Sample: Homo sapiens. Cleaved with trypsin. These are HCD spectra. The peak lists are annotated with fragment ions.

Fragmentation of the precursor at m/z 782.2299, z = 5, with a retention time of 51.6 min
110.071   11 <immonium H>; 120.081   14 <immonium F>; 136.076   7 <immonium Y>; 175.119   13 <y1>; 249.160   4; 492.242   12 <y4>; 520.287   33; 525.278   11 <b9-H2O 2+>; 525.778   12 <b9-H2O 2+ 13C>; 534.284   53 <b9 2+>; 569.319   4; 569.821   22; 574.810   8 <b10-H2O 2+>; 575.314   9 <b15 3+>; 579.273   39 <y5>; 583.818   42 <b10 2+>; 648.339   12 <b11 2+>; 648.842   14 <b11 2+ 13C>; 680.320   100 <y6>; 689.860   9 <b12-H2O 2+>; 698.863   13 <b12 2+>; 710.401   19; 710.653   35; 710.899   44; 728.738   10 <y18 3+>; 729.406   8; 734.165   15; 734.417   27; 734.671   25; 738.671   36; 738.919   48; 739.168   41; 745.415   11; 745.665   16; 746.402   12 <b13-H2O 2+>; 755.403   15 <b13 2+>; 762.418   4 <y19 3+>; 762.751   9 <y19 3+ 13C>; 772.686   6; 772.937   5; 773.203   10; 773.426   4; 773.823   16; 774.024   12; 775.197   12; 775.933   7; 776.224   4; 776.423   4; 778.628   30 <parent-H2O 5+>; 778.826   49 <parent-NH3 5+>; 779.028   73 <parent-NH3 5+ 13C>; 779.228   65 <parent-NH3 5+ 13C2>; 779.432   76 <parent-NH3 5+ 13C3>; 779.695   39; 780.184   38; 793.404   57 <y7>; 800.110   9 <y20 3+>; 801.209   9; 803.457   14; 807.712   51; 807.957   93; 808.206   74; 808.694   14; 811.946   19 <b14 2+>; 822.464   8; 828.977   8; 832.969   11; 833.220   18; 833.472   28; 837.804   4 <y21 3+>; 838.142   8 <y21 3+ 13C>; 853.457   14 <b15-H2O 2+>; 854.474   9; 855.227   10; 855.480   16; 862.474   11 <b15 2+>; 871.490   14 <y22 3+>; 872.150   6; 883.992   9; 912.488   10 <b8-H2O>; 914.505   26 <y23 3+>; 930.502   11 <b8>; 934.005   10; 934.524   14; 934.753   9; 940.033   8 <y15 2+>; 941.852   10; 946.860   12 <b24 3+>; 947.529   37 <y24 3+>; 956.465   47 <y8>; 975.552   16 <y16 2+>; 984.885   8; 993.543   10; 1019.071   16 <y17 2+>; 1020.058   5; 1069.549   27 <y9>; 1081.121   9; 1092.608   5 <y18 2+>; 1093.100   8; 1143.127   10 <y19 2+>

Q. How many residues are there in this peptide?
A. It contains 33 residues.

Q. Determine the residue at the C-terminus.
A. It is arginine (R).

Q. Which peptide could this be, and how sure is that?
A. KRDLQTSTHVETLLTFSALKRHFKLYLTSSTER [0.99]

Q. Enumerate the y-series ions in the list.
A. y1, y4, y5, y6, y7, y8, y9, y15, y16, y17, y18, y19, y20, y21, y22, y23 and y24.

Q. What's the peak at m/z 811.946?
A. The signal at m/z 811.946 corresponds to b14 2+, namely the first 14 residues (KRDLQTSTHVETLL), charge 2+.